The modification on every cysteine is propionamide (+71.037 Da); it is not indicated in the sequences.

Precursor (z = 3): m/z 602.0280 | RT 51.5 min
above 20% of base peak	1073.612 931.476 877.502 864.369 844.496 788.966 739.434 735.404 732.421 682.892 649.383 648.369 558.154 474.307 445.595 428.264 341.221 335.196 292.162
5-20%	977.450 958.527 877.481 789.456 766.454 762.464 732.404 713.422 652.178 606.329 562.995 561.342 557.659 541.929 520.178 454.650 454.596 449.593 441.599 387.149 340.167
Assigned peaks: y_3 335.196, y_6 649.383, y_7 762.464, y_8 877.502, y_10 1073.612, y_12++ 682.892, y_13++ 732.421, y_14++ 788.966, b_3 341.221, y_15-NH3++ 844.496, b_6-H2O 713.422, internal YK 292.162
Proposed peptide: VQIVYKPVDLSKVTSK
Assignment confidence: almost certain
Modified residues: none
Formula: C83H142N20O24
Theoretical neutral mass: 1803.0506 Da
Error: +6.4 ppm
Bonds covered: 8 of 15
Protein's organism: Homo sapiens
Precursor neutral mass: 1803.062 Da
Order not shown by the fragments: V1-Q2, Y5-K6, P7-V8, S11-V13, T14-K16

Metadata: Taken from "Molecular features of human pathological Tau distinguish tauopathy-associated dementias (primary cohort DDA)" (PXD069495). In terms of species, the sample is from Homo sapiens. Sample details: material: cerebral cortex; clinical group: chronic traumatic encephalopathy; extract: sarkosyl-insoluble fraction. Enzymatic digestion was performed using trypsin. Which instrument? timsTOF Pro.